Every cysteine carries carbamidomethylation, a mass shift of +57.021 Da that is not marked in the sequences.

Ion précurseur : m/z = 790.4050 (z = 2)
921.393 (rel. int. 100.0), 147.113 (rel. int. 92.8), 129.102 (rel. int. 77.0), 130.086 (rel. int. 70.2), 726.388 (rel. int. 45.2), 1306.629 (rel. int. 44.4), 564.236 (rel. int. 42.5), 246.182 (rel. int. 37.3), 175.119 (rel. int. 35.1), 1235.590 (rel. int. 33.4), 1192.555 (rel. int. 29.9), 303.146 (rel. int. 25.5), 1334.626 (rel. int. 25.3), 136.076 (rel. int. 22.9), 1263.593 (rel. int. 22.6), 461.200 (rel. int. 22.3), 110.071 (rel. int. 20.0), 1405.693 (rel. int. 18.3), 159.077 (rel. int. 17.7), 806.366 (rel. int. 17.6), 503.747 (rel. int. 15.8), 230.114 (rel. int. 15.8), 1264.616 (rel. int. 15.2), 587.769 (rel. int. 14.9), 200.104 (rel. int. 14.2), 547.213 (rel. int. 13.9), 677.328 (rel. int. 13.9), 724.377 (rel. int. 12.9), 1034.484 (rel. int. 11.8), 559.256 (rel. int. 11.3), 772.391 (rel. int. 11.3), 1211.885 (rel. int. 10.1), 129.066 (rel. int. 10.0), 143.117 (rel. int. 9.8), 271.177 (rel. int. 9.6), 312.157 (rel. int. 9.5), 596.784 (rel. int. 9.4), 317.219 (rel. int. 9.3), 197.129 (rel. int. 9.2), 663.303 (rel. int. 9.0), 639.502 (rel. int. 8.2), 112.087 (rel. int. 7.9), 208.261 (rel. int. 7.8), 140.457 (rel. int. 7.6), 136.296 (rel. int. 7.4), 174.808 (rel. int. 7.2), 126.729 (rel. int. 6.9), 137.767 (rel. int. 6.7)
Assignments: y1 +K (147.11), y2 +V (246.18), y3 +A (317.22), b4 (564.24), b5 +I (677.33), b6 +E (806.37), b7 +D (921.39), b7^2+ (461.20), b8 +L (1034.48), b10 +TG (1192.56), b10^2+ (596.78), b11 +A (1263.59), b12 +A (1334.63), y1-18 (129.10), y1-17 (130.09), b2-17 (303.15), b4-17 (547.21), b9-18^2+ (559.26), b10-18^2+ (587.77), a11 (1235.59), a12 (1306.63), int(GA) (129.07), int(TG) (159.08), int(GAA) (200.10), int(TGA) (230.11), immonium R-17 (112.09), immonium Y (136.08)
Possible identities: {"YREDIEDLTGAAVK": "99%"}
PTMs: none | Chemical formula: C68H110N18O25 | Monoisotopic mass: 1578.7890 Da | Intensity explained: 74% | Bonds covered: 9 of 13 | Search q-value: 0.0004 | Protein: Dynein gamma chain, flagellar outer arm (ODA2, Q39575) | Protein's organism: Chlamydomonas reinhardtii | Residues the ladder does not order: Y1-D4, T9-G10

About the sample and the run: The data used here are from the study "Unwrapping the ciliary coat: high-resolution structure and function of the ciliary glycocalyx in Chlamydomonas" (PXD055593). The analysed material came from Chlamydomonas reinhardtii. Conditions of this sample: strain: M32; genotype: wild type; material: isolated cilia. Protein digestion was performed with trypsin. Instrument: Q Exactive HF; fragmentation: HCD.